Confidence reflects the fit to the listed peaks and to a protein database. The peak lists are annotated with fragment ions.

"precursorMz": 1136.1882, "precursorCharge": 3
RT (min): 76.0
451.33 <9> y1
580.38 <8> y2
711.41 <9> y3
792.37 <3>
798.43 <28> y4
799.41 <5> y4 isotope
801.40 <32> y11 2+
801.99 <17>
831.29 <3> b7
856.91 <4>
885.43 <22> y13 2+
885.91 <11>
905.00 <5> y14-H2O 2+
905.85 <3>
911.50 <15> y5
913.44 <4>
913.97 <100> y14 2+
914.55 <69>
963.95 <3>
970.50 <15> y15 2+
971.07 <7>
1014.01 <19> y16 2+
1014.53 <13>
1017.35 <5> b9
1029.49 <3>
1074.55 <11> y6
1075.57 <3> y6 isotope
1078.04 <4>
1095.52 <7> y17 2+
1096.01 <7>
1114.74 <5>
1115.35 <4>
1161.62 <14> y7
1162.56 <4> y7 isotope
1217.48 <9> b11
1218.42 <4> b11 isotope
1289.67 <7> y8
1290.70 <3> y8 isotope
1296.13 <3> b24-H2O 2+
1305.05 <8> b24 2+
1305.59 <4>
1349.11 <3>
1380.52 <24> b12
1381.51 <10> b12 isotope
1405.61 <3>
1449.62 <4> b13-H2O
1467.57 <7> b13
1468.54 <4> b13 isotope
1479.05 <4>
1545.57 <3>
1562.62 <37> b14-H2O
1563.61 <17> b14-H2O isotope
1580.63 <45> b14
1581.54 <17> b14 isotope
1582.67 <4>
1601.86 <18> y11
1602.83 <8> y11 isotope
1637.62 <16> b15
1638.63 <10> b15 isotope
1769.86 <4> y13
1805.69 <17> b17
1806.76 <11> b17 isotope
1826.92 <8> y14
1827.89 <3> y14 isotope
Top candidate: NSMHVDM[Oxidation]ADEAYSIGPAPSQQSYLSMEK[TMTpro]
Certainty: uncertain, 50%
Could also be: NSM[Oxidation]HVDMADEAYSIGPAPSQQSYLSMEK[TMTpro] - uncertain, 45%

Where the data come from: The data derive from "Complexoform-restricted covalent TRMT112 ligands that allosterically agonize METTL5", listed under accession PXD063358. Source organism: Homo sapiens. Experimental condition: strain: Ramos; material: cells; extract: streptavidin enrichment of probe-labelled proteins (protein-directed ABPP); method: TMT multiplex, MS3, Orbitrap; multiplexed conditions: DMSO or competitors FWG-1A, FWG-1B, FWG-2A, FWG-2B (50 µM, 3 h) followed by alkyne probes FWG-3A, FWG-3B, FWG-4A, FWG-4B (10 µM, 1 h); fraction: 05. Cleaved with trypsin. Method used for fragmentation: CID. Fragment m/z values are accurate only to about 0.5.